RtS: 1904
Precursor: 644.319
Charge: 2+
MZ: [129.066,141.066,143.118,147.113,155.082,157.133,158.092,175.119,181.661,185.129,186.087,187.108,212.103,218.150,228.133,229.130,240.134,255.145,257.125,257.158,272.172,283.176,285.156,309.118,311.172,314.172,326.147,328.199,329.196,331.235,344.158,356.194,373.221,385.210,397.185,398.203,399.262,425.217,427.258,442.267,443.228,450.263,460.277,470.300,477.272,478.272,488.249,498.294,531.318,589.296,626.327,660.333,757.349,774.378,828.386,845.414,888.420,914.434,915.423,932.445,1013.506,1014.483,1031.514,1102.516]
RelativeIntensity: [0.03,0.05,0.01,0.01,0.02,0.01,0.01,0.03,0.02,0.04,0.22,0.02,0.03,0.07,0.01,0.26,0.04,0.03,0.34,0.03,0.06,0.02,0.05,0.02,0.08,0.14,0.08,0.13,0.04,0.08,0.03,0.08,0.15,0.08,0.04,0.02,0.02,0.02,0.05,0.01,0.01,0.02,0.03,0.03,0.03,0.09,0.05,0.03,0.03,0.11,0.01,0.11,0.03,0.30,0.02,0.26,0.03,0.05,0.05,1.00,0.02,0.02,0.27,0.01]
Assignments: 175.119 (y_1), 272.172 (y_2), 373.221 (y_3), 488.249 (y_4), 589.296 (y_5), 660.333 (y_6), 774.378 (y_7), 845.414 (y_8), 932.445 (y_9), 1031.514 (y_10), 129.066 (b_2), 186.087 (b_3), 257.125 (b_4), 356.194 (b_5), 443.228 (b_6), 915.423 (b_11), 255.145 (y_2-NH3), 757.349 (y_7-NH3), 828.386 (y_8-NH3), 914.434 (y_9-H2O), 1013.506 (y_10-H2O), 1014.483 (y_10-NH3), 425.217 (b_6-H2O), 158.092 (a_3), 229.130 (a_4), 328.199 (a_5), 187.108 (VS internal), 228.133 (GAV internal), 285.156 (GGAV internal), 344.158 (SANA internal)
Best hit: AGGAVSANATDTPR
Assignment confidence: 99%
PTMs: none
Molecular formula: C51H86N18O21
Monoisotopic mass: 1286.6215 Da
Intensity explained: 74%
Bonds covered: 12 of 13
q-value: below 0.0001
Protein match: Probable fatty acid synthase Fas (Fatty acid synthetase) (fas, P95029)
Organism: Mycobacterium tuberculosis
Residues the ladder does not order: A1-G2

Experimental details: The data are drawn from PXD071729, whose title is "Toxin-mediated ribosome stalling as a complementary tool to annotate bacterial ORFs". Source species: Mycobacterium tuberculosis H37Rv. Protease: trypsin. Instrument used: Orbitrap Eclipse.